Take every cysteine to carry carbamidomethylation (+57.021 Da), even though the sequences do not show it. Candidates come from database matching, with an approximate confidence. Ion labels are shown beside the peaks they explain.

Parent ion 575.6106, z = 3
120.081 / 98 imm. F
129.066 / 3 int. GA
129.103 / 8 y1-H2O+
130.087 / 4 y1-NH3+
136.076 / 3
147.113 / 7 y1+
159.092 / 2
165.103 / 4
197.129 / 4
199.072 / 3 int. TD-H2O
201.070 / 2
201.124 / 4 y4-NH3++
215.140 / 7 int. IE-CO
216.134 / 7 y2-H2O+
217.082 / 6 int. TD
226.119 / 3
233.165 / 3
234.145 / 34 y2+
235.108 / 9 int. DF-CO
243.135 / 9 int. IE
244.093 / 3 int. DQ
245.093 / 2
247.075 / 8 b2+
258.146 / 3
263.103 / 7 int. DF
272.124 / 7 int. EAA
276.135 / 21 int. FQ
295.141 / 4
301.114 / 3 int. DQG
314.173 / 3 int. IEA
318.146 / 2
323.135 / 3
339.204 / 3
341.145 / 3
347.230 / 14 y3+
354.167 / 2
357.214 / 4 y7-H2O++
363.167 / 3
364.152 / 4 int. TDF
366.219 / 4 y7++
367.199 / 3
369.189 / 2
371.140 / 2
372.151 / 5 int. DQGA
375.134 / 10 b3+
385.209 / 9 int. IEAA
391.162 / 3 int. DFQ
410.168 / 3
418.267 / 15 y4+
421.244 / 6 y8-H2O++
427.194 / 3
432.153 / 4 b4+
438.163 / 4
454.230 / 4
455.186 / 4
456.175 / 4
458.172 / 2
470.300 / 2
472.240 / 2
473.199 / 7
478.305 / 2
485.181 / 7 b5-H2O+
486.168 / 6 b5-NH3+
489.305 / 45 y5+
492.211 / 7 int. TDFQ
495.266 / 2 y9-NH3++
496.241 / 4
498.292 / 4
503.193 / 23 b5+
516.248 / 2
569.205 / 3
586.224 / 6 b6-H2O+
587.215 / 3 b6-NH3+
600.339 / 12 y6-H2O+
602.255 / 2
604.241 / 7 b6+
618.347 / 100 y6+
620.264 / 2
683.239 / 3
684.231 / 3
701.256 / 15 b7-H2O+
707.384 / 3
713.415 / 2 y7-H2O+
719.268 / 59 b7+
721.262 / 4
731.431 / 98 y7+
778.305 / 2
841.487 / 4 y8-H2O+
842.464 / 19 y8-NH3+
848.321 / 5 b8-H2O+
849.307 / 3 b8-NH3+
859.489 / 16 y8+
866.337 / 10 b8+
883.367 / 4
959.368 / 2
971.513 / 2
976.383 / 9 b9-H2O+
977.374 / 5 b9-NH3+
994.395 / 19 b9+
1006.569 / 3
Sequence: MDQGATDFQIEAAISK
Match probability: 99%
Mods: none
Mass error: +0.7 ppm
Bond coverage: 14 of 15
Taxon: Homo sapiens
Residues whose order the peaks leave open: M1-D2

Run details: Species of origin: Homo sapiens. Acquired with HCD fragmentation.